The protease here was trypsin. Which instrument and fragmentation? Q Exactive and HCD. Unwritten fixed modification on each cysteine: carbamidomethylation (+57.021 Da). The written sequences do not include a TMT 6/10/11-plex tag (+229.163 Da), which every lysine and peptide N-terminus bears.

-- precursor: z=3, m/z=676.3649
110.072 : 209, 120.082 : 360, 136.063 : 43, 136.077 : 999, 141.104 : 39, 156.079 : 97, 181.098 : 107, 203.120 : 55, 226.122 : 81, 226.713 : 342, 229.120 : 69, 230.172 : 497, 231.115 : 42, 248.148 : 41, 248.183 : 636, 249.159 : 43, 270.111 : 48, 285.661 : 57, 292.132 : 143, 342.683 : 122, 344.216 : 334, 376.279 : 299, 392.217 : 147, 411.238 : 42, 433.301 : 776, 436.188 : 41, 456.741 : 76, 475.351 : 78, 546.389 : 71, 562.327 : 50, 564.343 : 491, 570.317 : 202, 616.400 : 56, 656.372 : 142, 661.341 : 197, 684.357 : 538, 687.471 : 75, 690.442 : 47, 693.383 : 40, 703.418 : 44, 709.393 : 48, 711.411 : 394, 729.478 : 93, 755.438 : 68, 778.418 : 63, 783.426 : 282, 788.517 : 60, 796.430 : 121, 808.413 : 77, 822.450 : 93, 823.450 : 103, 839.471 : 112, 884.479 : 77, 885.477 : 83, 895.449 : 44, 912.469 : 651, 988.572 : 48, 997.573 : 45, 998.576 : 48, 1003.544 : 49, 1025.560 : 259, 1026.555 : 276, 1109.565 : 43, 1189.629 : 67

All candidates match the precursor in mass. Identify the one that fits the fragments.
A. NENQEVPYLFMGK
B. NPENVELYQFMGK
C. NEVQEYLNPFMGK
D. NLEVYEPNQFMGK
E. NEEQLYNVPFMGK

Selected: B, NPENVELYQFMGK. Per candidate, the matched b and y ions number 5 for A, 11 for B, 5 for C, 6 for D and 5 for E.

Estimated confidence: very high, 99%
Peak annotations:
- 376.28: y1
- 433.30: y2
- 564.34: y3
- 711.41: y4
- 839.47: y5
- 344.22: b1
- 570.32: b3
- 684.36: b4
- 783.43: b5
- 912.47: b6
- 1025.56: b7
- 822.45: y5-NH3
- 895.45: b6-NH3
- 755.44: a5
- 884.48: a6
- 997.57: a7
- 229.12: internal-VE
- 292.13: internal-YQ
- 120.08: Imm-F
- 136.08: Imm-Y
- 230.17: whole tag
- 885.48: a6 isotope
- 998.58: a7 isotope
- 1026.56: b7 isotope